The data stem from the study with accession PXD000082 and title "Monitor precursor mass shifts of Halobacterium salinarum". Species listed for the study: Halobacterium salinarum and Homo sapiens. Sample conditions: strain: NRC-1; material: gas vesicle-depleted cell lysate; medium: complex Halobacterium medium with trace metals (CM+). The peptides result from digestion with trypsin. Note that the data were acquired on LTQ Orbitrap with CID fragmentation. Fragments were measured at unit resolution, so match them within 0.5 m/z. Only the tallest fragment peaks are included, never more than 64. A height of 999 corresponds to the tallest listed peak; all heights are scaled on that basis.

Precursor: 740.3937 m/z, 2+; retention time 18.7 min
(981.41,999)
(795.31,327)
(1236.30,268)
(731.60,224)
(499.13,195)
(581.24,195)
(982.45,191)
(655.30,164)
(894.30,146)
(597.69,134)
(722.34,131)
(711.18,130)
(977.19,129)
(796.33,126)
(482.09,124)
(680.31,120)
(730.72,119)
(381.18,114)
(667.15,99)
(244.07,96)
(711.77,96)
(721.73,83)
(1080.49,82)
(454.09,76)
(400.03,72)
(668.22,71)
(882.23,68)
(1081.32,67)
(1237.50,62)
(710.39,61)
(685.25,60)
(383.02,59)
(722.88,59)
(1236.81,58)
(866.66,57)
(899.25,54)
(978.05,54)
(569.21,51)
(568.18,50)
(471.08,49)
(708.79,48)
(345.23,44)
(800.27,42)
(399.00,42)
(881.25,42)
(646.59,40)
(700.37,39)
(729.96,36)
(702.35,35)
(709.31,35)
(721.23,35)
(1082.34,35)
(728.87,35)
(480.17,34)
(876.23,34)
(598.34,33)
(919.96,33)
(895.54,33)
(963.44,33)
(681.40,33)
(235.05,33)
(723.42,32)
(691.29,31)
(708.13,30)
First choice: AVDNVSVDVTVHPK
Match probability: 0.99
Modified residues: none
Formula: C64H106N18O22
Monoisotopic mass: 1478.7729 Da
Precursor mass error: -0.0 ppm
Backbone bonds with an ion: 11 of 13
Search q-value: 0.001
Protein match: UCP015877 family protein (VNG_0094C, Q9HSS9)
Protein positions: 127-140
Order taken from the database: A1-V2, P13-K14
Assigned peaks:
981.41,y9
795.31,y7
731.60,precursor-H2O²⁺
499.13,b5
581.24,y5
982.45,y9 iso1
655.30,y12²⁺
894.30,y8
597.69,y11²⁺
796.33,y7 iso1
482.09,b5-NH3
680.31,y6
381.18,y3
667.15,b7-H2O or b13²⁺
244.07,y2
1080.49,y10
400.03,b4
882.23,b9-NH3
1081.32,y10 iso1
685.25,b7
383.02,b4-NH3
899.25,b9
569.21,b6-NH3
568.18,b6-H2O
471.08,a5
800.27,b8
881.25,b9-H2O
480.17,y4
963.44,y9-H2O
681.40,y6 iso1